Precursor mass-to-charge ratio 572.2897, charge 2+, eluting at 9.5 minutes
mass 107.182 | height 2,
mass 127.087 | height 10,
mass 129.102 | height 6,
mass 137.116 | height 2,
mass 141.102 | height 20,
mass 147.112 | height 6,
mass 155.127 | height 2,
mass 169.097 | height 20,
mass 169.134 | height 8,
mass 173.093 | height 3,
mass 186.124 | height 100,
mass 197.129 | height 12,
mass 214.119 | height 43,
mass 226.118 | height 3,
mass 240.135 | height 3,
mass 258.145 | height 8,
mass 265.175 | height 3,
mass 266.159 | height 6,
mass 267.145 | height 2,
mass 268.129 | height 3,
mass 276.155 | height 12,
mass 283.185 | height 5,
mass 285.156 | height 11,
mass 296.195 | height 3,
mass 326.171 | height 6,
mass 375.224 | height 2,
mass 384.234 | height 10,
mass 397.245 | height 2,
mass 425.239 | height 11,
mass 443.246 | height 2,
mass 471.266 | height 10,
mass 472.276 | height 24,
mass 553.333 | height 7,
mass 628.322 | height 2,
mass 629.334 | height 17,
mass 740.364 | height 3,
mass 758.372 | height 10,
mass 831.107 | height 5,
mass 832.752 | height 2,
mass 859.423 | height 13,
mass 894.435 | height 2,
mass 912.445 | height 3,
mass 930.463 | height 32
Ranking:
#1 NVATEGTSTQK(+8) 0.99
PTMs: a heavy SILAC label on K11; Formula: C39[13C]6H78N12[15N]2O20; Monoisotopic mass: 1142.5659 Da; Mass error: -0.9 ppm; Taxon: Homo sapiens; Residues the ladder does not order: N1-V2, G6-T7
Fragment assignments:
137.116 → y1-H2O
155.127 → y1
173.093 → internal AT
186.124 → a2
214.119 → b2
265.175 → y2-H2O
266.159 → y2-NH3
267.145 → b3-H2O
268.129 → b3-NH3
283.185 → y2
285.156 → b3
384.234 → y3
471.266 → y4
629.334 → y6
740.364 → y7-H2O
758.372 → y7
859.423 → y8
912.445 → y9-H2O
930.463 → y9

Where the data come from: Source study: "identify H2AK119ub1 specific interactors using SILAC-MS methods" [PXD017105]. Source species: Homo sapiens. Sample details: strain: HEK293T; material: nuclear extract pull-down; extract: mononucleosome pull-down, in-gel digest; bait: H2AK119ub1 mononucleosome and unmodified H2A mononucleosome mixed. Digestion enzyme: trypsin. The measurements used Q Exactive as the mass spectrometer and HCD for fragmentation.